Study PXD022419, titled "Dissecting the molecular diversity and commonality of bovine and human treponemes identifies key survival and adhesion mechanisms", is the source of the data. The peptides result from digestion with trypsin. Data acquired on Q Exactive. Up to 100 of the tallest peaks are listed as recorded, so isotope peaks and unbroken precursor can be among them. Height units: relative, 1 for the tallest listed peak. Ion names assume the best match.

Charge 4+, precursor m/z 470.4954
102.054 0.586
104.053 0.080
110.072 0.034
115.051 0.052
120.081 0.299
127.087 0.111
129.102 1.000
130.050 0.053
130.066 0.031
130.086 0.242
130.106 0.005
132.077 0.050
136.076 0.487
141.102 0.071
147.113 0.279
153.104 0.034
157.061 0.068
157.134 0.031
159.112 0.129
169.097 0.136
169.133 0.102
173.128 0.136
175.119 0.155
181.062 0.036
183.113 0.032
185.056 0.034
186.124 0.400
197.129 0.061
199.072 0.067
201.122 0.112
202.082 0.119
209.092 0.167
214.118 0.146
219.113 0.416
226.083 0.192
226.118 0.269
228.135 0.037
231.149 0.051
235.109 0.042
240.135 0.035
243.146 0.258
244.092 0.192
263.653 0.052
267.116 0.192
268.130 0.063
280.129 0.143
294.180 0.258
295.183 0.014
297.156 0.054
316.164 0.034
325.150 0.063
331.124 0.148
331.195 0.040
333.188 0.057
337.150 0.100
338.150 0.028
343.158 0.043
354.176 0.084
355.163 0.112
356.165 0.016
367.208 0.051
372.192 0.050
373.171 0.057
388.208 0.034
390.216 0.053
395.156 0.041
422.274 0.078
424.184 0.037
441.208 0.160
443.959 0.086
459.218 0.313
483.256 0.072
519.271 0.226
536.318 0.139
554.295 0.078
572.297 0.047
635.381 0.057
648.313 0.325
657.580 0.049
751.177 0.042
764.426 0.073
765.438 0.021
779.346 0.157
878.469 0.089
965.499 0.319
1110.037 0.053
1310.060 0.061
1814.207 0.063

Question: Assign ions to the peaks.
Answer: 147.113 [y1 +K], 294.180 [y2 +F], 422.274 [y3 +K], 536.318 [y4 +N], 635.381 [y5 +V], 764.426 [y6 +E], 878.469 [y7 +N], 965.499 [y8 +S], 483.256 [y8 2+], 243.146 [b2 +NK], 459.218 [b4 +ES], 572.297 [b5 +I], 129.102 [y1-H2O], 130.086 [y1-NH3], 226.118 [b2-NH3], 354.176 [b3-H2O], 355.163 [b3-NH3], 441.208 [b4-H2O], 554.295 [b5-H2O], 325.150 [int. ENV-H2O], 331.124 [int. SNE], 343.158 [int. ENV], 102.054 [imm(E)], 120.081 [imm(F)], 295.183 [y2 13C], 356.165 [b3-NH3 13C]

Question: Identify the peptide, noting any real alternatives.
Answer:
1. NKESIENVSNEVNKFK	0.99